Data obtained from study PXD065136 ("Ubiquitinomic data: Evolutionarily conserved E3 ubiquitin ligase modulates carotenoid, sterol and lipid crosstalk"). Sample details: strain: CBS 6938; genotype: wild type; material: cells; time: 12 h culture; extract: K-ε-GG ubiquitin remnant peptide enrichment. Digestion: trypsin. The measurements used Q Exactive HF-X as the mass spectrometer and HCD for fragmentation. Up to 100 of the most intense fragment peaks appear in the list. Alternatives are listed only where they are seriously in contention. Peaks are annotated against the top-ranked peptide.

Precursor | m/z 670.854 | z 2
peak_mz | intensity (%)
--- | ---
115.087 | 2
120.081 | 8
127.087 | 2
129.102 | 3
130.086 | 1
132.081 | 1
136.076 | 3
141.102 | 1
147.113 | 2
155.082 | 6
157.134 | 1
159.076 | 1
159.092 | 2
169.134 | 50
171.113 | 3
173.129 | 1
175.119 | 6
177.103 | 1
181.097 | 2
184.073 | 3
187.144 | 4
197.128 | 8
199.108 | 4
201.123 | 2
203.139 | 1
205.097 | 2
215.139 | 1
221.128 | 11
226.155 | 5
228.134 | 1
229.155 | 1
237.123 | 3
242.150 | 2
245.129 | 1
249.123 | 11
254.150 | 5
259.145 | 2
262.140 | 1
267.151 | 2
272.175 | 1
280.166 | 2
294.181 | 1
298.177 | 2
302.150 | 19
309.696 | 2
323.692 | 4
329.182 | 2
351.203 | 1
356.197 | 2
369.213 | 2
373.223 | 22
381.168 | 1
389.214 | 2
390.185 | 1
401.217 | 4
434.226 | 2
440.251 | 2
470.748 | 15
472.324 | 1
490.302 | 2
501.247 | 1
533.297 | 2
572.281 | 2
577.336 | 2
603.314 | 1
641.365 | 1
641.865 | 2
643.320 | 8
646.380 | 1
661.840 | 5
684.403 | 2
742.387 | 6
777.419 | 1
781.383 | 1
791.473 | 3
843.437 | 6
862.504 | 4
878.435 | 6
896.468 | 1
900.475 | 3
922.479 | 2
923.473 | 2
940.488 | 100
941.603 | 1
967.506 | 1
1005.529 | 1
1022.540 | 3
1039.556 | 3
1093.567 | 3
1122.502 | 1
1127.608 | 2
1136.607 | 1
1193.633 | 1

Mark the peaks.
m/z 940.488: y(8)+
m/z 169.134: internal PV-CO
m/z 373.223: a(4)+
m/z 302.150: b(3)+
m/z 470.748: y(8)++
m/z 120.081: immonium F
m/z 197.128: internal PV
m/z 643.320: y(5)+
m/z 175.119: y(1)+
m/z 155.082: internal GP
m/z 843.437: y(7)+
m/z 742.387: y(6)+
m/z 254.150: internal GPV
m/z 401.217: b(4)+
m/z 199.108: internal PT
m/z 1039.556: y(9)+
m/z 136.076: immonium Y
m/z 171.113: internal VA
m/z 201.123: internal TV
m/z 572.281: y(4)+
m/z 280.166: internal VPT-H2O
m/z 205.097: b(2)+
m/z 242.150: internal VAA
m/z 440.251: internal PTVAA
m/z 922.479: y(8)-H2O+
m/z 127.087: internal GP-CO
m/z 181.097: internal PT-H2O
m/z 298.177: internal VPT
m/z 369.213: internal PTVA
m/z 501.247: y(3)+
m/z 294.181: internal PVP
m/z 1136.607: y(10)+
m/z 177.103: a(2)+
m/z 1193.633: y(11)+
m/z 351.203: internal GPVP
m/z 603.314: internal PTVAAY
m/z 173.129: internal TV-CO

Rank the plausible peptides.
FGPVPTVAAYYR
Est. probability: 0.99
Other contenders: n/a

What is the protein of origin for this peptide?
Aconitate hydratase, mitochondrial (A0A0F7SWH2), residues 639 to 650.

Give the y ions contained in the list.
y1, y3, y4, y5, y6, y7, y8, y9, y10 and y11.

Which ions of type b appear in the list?
b2, b3 and b4.